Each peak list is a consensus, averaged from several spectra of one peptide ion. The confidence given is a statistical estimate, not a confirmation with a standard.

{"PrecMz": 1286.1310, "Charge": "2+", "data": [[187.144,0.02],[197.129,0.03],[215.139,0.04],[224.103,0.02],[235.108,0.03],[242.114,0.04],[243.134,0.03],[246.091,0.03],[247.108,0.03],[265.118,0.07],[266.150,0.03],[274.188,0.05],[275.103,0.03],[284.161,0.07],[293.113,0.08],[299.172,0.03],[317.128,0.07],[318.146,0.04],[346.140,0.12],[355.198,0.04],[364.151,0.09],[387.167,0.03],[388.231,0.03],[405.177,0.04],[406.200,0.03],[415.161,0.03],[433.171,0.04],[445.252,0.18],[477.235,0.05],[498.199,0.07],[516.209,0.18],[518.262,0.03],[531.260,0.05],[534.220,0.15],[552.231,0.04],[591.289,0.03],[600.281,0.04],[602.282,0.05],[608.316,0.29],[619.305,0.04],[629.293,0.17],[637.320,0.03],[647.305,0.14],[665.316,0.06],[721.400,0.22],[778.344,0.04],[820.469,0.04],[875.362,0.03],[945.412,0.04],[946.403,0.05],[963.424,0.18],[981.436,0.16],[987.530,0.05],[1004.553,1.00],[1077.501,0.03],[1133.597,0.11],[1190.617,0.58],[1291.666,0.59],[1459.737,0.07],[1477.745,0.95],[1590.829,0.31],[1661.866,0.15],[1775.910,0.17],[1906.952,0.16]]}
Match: EYASTIMNAIWTGEPSVIYGNVR, 99%
Mods: none; Elemental formula: C115H175N29O36S; Share of listed intensity explained: 85%
Peak identities:
- 187.144: internal TI-CO
- 197.129: internal TI-H2O
- 215.139: internal TI
- 235.108: internal YA
- 246.091: internal MN
- 265.118: a2
- 266.150: internal PSV-H2O
- 274.188: y2
- 275.103: b2-H2O
- 284.161: internal PSV
- 293.113: b2
- 299.172: internal NAI
- 317.128: internal MNA
- 346.140: b3-H2O
- 364.151: b3
- 388.231: y3
- 433.171: b4-H2O
- 445.252: y4
- 534.220: b5-H2O
- 552.231: b5
- 591.289: y5-NH3
- 608.316: y5
- 637.320: a6
- 647.305: b6-H2O
- 665.316: b6
- 721.400: y6
- 778.344: b7-H2O
- 820.469: y7
- 963.424: b9-H2O
- 981.436: b9
- 987.530: y9-NH3
- 1004.553: y9
- 1077.501: b10-NH3
- 1133.597: y10
- 1190.617: y11
- 1291.666: y12
- 1459.737: y13-H2O
- 1477.745: y13
- 1590.829: y14
- 1661.866: y15
- 1775.910: y16
- 1906.952: y17

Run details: The origin of the sample is Escherichia coli. Fragmentation method: HCD.